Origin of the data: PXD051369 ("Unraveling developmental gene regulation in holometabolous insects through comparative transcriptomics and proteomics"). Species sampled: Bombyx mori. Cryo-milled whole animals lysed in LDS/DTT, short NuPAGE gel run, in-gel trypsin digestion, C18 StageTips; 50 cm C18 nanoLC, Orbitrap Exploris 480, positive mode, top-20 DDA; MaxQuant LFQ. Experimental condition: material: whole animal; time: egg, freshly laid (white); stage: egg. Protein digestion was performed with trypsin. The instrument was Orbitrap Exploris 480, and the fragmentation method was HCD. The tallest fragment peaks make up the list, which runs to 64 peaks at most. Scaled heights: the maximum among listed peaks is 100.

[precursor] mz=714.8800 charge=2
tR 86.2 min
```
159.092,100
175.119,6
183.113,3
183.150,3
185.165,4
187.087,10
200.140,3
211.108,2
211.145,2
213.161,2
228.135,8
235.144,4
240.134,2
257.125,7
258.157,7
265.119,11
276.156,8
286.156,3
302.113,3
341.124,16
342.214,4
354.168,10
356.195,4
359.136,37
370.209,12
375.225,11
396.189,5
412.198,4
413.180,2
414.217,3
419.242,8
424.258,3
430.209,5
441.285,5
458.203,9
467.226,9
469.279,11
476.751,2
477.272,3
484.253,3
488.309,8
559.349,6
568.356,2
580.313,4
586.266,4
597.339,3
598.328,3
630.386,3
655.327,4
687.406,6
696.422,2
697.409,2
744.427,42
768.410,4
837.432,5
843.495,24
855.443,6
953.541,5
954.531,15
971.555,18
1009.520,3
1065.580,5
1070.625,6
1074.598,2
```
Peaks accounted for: imm. W 159.092; int. LV-CO 185.165; int. VQ-CO 200.140; int. LV 213.161; int. VQ 228.135; int. GGAA 257.125; y2 276.156; int. WV 286.156; int. DW 302.113; b3-H2O 341.124; b3 359.136; y3 375.225; int. WVQ 414.217; a4 430.209; b4 458.203; y10-H2O²⁺ 477.272; y4 488.309; y5 559.349; b5 586.266; y6 630.386; y7 687.406; y8 744.427; y9 843.495; y10-H2O 953.541; y10-NH3 954.531; y10 971.555; y11 1070.625
Proposed sequence: GDWVQVGGAALVEK
Estimated probability: 0.99
Modified residues: none | Elemental formula: C64H101N17O20 | Calculated monoisotopic mass: 1427.7409 Da | Backbone bonds with an ion: 10 of 13 | Species: Bombyx mori | Residues the ladder does not order: G1-W3, E13-K14